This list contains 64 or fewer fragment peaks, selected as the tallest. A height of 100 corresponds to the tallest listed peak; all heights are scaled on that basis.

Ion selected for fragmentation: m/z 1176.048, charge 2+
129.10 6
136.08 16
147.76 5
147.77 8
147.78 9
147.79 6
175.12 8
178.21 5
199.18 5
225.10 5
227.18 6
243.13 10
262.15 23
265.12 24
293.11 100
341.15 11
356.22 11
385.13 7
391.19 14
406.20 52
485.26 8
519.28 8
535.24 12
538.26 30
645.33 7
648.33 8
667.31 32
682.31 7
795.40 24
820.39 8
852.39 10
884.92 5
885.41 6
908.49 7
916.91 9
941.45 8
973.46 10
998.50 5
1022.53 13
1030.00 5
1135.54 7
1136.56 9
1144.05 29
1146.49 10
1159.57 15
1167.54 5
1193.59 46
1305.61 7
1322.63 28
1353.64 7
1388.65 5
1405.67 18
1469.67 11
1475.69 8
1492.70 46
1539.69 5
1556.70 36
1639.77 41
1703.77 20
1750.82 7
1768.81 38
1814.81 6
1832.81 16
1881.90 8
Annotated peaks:
175.12,y(1) +R
262.15,y(2) +S
391.19,y(3) +E
538.26,y(4) +F
667.31,y(5) +E
908.49,y(7) +LK
1022.53,y(8) +N
1136.56,y(9) +N
1193.59,y(10) +G
1322.63,y(11) +E
1469.67,y(12) +M[Oxidation]
1703.77,y(14) +FS
852.39,y(14)++
1832.81,y(15) +E
916.91,y(15)++
973.46,y(16)++ +I
1030.00,y(17)++ +I
293.11,b(2) +YE
406.20,b(3) +I
519.28,b(4) +I
648.33,b(5) +E
795.40,b(6) +F
1556.70,b(13)
1305.61,y(11)-NH3
1405.67,y(12)-CH4SO
1492.70,y(13)-CH4SO
1639.77,y(14)-CH4SO
820.39,y(14)-CH4SO++
1768.81,y(15)-CH4SO
1814.81,y(15)-H2O
884.92,y(15)-CH4SO++
1881.90,y(16)-CH4SO
941.45,y(16)-CH4SO++
265.12,a(2)
1144.05,p-CH4SO++
1167.54,p-NH3++
199.18,int. II-CO
227.18,int. II
243.13,int. EI
356.22,int. EII
485.26,int. EIIE
136.08,Imm-Y
885.41,y(15)-CH4SO++ 13C
First choice: YEIIEFSM[Oxidation]EGNNLKEFESR
Match confidence: 99%
Modifications: oxidation on M8
Molecular formula: C103H155N25O36S
Share of listed intensity explained: 84%
Backbone bonds with an ion: 17 of 18
Neutral mass: 2350.081 Da
Order taken from the database: Y1-E2

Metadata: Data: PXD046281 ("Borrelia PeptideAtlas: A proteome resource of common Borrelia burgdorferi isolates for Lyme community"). The sample was prepared from Borreliella burgdorferi. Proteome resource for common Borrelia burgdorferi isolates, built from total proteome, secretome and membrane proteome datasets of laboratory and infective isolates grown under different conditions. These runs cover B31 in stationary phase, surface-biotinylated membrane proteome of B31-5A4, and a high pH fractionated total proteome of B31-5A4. Recorded for this sample: run type: fraction series; strain: B31-5A4; extract: total proteome, high pH reversed-phase fractionation; fraction: fraction 14.